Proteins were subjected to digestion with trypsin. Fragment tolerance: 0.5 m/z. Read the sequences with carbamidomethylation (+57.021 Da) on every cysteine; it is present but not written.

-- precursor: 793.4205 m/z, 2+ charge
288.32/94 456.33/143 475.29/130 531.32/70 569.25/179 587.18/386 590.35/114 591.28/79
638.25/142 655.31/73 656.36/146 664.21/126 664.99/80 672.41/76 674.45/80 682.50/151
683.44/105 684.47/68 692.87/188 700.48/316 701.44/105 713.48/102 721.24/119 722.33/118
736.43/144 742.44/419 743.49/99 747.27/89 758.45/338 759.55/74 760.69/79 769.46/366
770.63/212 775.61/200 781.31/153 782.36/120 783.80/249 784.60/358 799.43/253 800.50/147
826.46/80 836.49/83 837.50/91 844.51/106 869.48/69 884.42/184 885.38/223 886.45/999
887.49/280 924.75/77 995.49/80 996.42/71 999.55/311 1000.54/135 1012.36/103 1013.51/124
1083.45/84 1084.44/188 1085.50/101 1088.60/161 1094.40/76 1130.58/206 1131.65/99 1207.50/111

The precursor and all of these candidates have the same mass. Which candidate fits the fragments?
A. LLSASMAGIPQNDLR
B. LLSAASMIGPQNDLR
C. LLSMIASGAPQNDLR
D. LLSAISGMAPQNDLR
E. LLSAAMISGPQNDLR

Choice E (LLSAAMISGPQNDLR).

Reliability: firm
Fragment annotation: y2 288.32 | b5 456.33 | b6-H2O 569.25 | b6 587.18 | a7 672.41 | b7-H2O 682.50 | b7 700.48 | b7 isotope 701.44 | y6 742.44 | y6 isotope 743.49 | b8-H2O 769.46 | b8-H2O isotope 770.63 | p-H2O++ 784.60 | y7 799.43 | y7 isotope 800.50 | b9-H2O 826.46 | b9 844.51 | y8-NH3 869.48 | y8 886.45 | y8 isotope 887.49 | y9 999.55 | y9 isotope 1000.54 | y10 1130.58 | y10 isotope 1131.65